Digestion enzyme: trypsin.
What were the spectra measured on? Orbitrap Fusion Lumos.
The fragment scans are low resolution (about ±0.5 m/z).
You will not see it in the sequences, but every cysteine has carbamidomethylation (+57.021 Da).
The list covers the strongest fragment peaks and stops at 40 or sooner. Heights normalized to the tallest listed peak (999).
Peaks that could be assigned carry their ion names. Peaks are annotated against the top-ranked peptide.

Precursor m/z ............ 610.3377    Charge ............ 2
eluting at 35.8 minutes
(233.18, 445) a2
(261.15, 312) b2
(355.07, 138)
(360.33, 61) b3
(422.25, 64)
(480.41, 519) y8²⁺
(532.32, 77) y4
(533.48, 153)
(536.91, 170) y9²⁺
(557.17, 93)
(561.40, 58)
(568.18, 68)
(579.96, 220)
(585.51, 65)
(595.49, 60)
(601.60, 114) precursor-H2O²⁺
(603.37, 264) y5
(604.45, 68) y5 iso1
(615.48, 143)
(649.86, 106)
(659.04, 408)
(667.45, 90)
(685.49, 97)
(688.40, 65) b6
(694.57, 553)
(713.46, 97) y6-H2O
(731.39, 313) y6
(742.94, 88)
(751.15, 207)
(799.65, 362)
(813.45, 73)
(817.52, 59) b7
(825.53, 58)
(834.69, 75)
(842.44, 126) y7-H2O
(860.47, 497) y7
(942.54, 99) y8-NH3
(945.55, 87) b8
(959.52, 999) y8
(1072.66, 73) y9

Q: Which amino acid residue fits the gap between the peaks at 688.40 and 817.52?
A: Between the peaks lies a gap of 129.12, matching glutamate (E), for which the residue mass is 129.04.

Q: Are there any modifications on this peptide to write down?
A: The answer is no.

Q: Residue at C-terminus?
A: The residue is lysine (K).

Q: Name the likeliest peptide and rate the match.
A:
- FIVEKAEQQK (confidence 99%)